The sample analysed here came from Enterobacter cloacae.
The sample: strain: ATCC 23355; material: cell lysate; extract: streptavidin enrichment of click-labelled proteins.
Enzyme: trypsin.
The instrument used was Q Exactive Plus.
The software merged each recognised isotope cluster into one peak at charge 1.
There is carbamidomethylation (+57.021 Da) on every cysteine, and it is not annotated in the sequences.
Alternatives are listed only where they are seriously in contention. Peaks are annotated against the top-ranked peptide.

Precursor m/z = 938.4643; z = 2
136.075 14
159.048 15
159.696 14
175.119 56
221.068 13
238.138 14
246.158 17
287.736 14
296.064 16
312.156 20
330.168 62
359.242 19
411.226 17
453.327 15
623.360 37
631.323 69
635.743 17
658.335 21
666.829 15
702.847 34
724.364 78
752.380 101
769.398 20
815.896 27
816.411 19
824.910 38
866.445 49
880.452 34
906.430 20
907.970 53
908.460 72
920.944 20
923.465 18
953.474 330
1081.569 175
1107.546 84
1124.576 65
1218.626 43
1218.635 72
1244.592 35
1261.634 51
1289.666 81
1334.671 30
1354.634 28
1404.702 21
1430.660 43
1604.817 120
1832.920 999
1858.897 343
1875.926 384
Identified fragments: 1875.926 precursor; 953.474 y8; 724.364 y12++; 631.323 y10++; 330.168 b3; 175.119 y1; 1261.634 y10; 866.445 y7; 1430.660 y12-NH3; 623.360 y5; 1354.634 b12; 815.896 b14++; 658.335 y11-NH3++; 312.156 b3-H2O; 906.430 b8-NH3; 816.411 b14++ isotope; 359.242 y3; 923.465 b8; 411.226 b4-H2O; 246.158 y2; 136.075 imm. Y
Peptide: IDTVDAHK[Carbamyl]SNETYLAR, probability 0.90
Formula: C79H126N24O29; Calculated monoisotopic mass: 1874.9123 Da; Explained intensity: 35%; Cleavages seen: 10 of 15; Stretches of unproven order: I1-T3, D5-A6, H7-K8, N10-E11